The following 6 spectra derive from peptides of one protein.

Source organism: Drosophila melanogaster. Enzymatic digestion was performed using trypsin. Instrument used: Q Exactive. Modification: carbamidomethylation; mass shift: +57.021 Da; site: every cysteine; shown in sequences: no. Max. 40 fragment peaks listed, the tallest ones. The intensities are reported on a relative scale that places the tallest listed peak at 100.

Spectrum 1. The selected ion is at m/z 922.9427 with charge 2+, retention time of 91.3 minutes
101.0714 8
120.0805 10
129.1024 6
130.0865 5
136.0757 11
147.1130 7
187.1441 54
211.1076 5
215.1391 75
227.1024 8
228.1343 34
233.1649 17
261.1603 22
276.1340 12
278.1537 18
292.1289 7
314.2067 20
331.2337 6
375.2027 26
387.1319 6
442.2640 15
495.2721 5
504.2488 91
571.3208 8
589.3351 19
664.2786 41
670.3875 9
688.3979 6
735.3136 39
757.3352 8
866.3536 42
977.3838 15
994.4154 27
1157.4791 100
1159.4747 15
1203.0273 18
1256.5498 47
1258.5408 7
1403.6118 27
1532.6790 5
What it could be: {"TLVQFVYQMACPEMK": "99%"}
Fragment annotation: 101.0714: immonium Q; 120.0805: immonium F; 129.1024: y1-H2O; 130.0865: y1-NH3; 136.0757: immonium Y; 147.1130: y1; 187.1441: a2; 215.1391: b2; 227.1024: PE internal; 228.1343: VQ internal; 276.1340: QF internal; 278.1537: y2; 292.1289: YQ internal; 314.2067: b3; 375.2027: VQF internal; 387.1319: CPE internal; 442.2640: b4; 504.2488: y4; 571.3208: b5-H2O; 589.3351: b5; 664.2786: y5; 670.3875: b6-H2O; 688.3979: b6; 735.3136: y6; 757.3352: y12-H2O++; 866.3536: y7; 977.3838: y8-NH3; 994.4154: y8; 1157.4791: y9; 1256.5498: y10; 1403.6118: y11

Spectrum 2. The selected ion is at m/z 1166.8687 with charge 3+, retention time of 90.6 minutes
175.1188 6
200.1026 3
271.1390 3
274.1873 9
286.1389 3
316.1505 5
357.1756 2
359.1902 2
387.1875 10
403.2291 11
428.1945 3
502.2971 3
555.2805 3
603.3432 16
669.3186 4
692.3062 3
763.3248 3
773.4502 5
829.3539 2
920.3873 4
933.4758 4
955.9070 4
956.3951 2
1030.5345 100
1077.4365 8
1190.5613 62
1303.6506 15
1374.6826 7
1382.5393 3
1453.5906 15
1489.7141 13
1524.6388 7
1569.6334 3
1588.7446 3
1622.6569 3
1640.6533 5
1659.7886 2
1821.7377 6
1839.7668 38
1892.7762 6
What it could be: {"LSDAPANCM[Oxidation]TPTM[Oxidation]FAQAAVDALCPCGITVEVR": "99%"}
Fragment annotation: 175.1188: y1; 200.1026: AQ internal; 271.1390: AQA internal; 274.1873: y2; 286.1389: AVD internal; 316.1505: b3; 357.1756: AAVD internal; 359.1902: a4; 387.1875: b4; 403.2291: y3; 428.1945: PCGI internal; 502.2971: y4; 555.2805: b6; 603.3432: y5; 669.3186: b7; 692.3062: PTM[Oxidation]FAQ internal; 773.4502: y7; 829.3539: b8; 933.4758: y8; 1030.5345: y9; 1077.4365: b10; 1190.5613: y10; 1303.6506: y11; 1374.6826: y12; 1489.7141: y13; 1569.6334: b14; 1622.6569: b15-H2O; 1640.6533: b15; 1821.7377: b17-H2O; 1839.7668: b17; 1892.7762: b18-H2O

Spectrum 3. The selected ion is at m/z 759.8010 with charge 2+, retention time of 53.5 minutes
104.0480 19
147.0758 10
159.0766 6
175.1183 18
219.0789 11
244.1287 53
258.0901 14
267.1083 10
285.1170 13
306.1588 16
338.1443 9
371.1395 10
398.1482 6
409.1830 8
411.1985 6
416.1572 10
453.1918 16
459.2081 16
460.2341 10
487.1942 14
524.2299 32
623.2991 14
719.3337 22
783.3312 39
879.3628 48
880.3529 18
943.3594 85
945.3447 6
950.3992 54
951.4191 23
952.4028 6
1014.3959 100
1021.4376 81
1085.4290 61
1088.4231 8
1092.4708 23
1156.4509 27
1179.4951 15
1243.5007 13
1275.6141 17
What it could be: {"GSMSAAACCVAM[Oxidation]MR": "90%", "GSMSAAACCVAMM[Oxidation]R": "10%"}
The fragments leave the site open.
Fragment annotation for the leading candidate: 159.0766: SA internal; 175.1183: y1; 219.0789: SM internal; 258.0901: b3-H2O; 306.1588: y2; 416.1572: b5-H2O; 453.1918: y3; 460.2341: y4-CH4SO; 487.1942: b6-H2O; 524.2299: y4; 623.2991: y5; 719.3337: y6-CH4SO; 783.3312: y6; 879.3628: y7-CH4SO; 943.3594: y7; 950.3992: y8-CH4SO; 1014.3959: y8; 1021.4376: y9-CH4SO; 1085.4290: y9; 1092.4708: y10-CH4SO; 1179.4951: y11-CH4SO; 1243.5007: y11

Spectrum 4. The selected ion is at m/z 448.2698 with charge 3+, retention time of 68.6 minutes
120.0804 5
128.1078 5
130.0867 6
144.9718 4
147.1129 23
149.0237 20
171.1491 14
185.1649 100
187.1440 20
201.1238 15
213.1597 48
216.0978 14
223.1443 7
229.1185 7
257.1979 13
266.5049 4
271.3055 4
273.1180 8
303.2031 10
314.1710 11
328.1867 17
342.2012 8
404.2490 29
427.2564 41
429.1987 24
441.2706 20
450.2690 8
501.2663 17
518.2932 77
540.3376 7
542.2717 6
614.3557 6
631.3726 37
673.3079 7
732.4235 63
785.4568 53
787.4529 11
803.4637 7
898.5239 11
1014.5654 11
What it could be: {"LVVDIATLNTGVK": "99%"}
Fragment annotation: 130.0867: y1-NH3; 147.1129: y1; 185.1649: a2; 201.1238: DI-CO internal; 213.1597: b2; 216.0978: NT internal; 229.1185: DI internal; 273.1180: NTG internal; 303.2031: y3; 314.1710: VVD internal; 328.1867: VDI internal; 404.2490: y4; 427.2564: b4; 450.2690: y9-NH3++; 501.2663: y5-NH3; 518.2932: y5; 540.3376: b5; 614.3557: y6-NH3; 631.3726: y6; 732.4235: y7; 785.4568: y8-H2O; 803.4637: y8; 898.5239: y9-H2O

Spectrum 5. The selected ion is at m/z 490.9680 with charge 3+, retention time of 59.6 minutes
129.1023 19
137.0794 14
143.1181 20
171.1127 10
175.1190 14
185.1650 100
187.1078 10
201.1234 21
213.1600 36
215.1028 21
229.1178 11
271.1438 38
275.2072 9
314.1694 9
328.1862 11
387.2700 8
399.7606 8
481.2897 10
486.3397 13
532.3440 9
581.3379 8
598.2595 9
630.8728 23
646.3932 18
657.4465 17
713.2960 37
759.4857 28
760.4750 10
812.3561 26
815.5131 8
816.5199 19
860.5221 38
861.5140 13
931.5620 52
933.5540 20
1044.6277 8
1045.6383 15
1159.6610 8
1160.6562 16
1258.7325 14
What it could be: {"LVVDIATLNTGVKK": "99%"}
Fragment annotation: 129.1023: y1-H2O; 185.1650: a2; 187.1078: VD-CO internal; 201.1234: DI-CO internal; 213.1600: b2; 215.1028: VD internal; 229.1178: DI internal; 275.2072: y2; 314.1694: VVD internal; 328.1862: VDI internal; 532.3440: y5; 646.3932: y6; 759.4857: y7; 860.5221: y8; 931.5620: y9; 1044.6277: y10; 1159.6610: y11; 1258.7325: y12

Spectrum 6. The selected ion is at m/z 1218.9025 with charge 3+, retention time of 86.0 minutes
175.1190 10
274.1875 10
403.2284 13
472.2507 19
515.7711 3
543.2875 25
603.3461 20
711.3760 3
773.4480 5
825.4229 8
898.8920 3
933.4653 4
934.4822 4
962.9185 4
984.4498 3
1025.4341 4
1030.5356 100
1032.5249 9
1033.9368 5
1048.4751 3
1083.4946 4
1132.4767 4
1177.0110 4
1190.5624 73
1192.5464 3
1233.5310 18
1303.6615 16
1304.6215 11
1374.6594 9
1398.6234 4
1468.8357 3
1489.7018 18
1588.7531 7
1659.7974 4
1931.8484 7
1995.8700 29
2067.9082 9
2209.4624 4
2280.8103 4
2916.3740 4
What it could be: {"RLSDAPANCM[Oxidation]TPTM[Oxidation]FAQAAVDALCPCGITVEVR": "99%"}
Fragment annotation: 175.1190: y1; 274.1875: y2; 403.2284: y3; 472.2507: b4; 515.7711: y9++; 543.2875: b5; 603.3461: y5; 711.3760: b7; 773.4480: y7; 825.4229: b8; 898.8920: b16++; 933.4653: y8; 962.9185: b17++; 1025.4341: b19-NH3++; 1030.5356: y9; 1083.4946: b20++; 1132.4767: b10; 1190.5624: y10; 1233.5310: b11; 1303.6615: y11; 1489.7018: y13; 1588.7531: y14; 1659.7974: y15; 1995.8700: b18

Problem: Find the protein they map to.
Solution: Cytosol aminopeptidase (S-Lap7, Q500X4).

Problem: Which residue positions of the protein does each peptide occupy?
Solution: RLSDAPANCMTPTMFAQAAVDALCPCGITVEVR (208-240), LSDAPANCMTPTMFAQAAVDALCPCGITVEVR (209-240), GSMSAAACCVAMMR (308-321), LVVDIATLNTGVK (390-402), LVVDIATLNTGVKK (390-403), TLVQFVYQMACPEMK (513-527).

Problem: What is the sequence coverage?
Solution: 76 out of 527 residues (14%).